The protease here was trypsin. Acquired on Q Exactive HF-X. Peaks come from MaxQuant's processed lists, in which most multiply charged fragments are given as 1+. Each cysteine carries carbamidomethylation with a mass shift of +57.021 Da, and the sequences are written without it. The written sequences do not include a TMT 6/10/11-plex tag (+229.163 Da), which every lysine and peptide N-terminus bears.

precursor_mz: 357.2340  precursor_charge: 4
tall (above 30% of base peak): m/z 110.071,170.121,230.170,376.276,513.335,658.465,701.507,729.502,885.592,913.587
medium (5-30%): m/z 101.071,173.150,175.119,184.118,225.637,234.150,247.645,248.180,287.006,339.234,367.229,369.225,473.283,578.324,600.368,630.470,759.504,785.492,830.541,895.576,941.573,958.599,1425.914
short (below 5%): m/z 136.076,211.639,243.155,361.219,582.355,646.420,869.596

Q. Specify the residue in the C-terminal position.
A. The residue is lysine (K).

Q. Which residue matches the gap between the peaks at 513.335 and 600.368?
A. The match is serine (S): gap 87.033, residue mass 87.032.

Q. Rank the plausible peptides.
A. AKAPSHK
Match probability: 99%

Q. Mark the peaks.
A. 110.071 (imm H) | 230.170 (whole tag) | 376.276 (y1) | 513.335 (y2) | 582.355 (y3-H2O) | 600.368 (y3) | 630.470 (a2) | 658.465 (b2) | 701.507 (a3) | 729.502 (b3) | 885.592 (a5) | 895.576 (b5-H2O) | 913.587 (b5) | 1425.914 (precursor)

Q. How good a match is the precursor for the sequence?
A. From the calculated m/z, 357.2341, an error of -0.2 ppm follows.

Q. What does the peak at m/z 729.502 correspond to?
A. m/z 729.502 is assigned as b3, that is, the first 3 residues (AKA), charge 1+.

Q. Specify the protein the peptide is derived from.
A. Echinoderm microtubule-associated protein-like 4 (EML4, Q9HC35), residues 823 to 829.

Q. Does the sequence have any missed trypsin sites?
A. Missed cleavage count: 1; located after K2.